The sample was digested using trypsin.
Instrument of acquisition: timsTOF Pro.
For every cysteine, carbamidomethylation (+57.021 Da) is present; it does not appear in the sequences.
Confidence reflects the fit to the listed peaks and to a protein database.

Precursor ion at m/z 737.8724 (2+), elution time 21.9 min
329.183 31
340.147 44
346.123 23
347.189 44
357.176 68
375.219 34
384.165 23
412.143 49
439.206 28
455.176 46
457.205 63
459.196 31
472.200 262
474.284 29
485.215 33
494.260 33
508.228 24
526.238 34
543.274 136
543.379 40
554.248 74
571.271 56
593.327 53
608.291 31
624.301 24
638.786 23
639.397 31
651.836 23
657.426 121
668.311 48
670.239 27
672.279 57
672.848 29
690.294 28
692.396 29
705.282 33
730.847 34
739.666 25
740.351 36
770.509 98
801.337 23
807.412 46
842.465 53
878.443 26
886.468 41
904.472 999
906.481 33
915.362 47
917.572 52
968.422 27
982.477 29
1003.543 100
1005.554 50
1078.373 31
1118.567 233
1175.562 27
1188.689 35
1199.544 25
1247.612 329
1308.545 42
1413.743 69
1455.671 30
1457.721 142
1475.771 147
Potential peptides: {"NIEDVPDVVFAEK": "99%"}
Modified residues: none
Elemental formula: C66H103N15O23
Theoretical neutral mass: 1473.7351 Da
Intensity explained: 58%
Backbone bonds with an ion: 9 of 12
Observed mass: 1473.730 Da
Residues whose order the peaks leave open: N1-I2, A11-K13
Interpreted peaks:
329.183 31 a3
340.147 44 b3-NH3
346.123 23 none
347.189 44 y3
357.176 68 b3
375.219 34 none
384.165 23 none
412.143 49 none
439.206 28 none
455.176 46 b4-NH3
457.205 63 none
459.196 31 none
472.200 262 b4
474.284 29 none
485.215 33 none
494.260 33 y4
508.228 24 none
526.238 34 none
543.274 136 a5
543.379 40 none
554.248 74 b5-NH3
571.271 56 b5
593.327 53 y5
608.291 31 none
624.301 24 y11 2+
638.786 23 none
639.397 31 none
651.836 23 none
657.426 121 none
668.311 48 none
670.239 27 none
672.279 57 none
672.848 29 none
690.294 28 none
692.396 29 y6
705.282 33 none
730.847 34 none
739.666 25 none
740.351 36 none
770.509 98 none
801.337 23 none
807.412 46 y7
842.465 53 none
878.443 26 none
886.468 41 y8-H2O
904.472 999 y8
906.481 33 none
915.362 47 none
917.572 52 none
968.422 27 none
982.477 29 none
1003.543 100 y9
1005.554 50 none
1078.373 31 none
1118.567 233 y10
1175.562 27 none
1188.689 35 none
1199.544 25 none
1247.612 329 y11
1308.545 42 none
1413.743 69 none
1455.671 30 none
1457.721 142 none
1475.771 147 none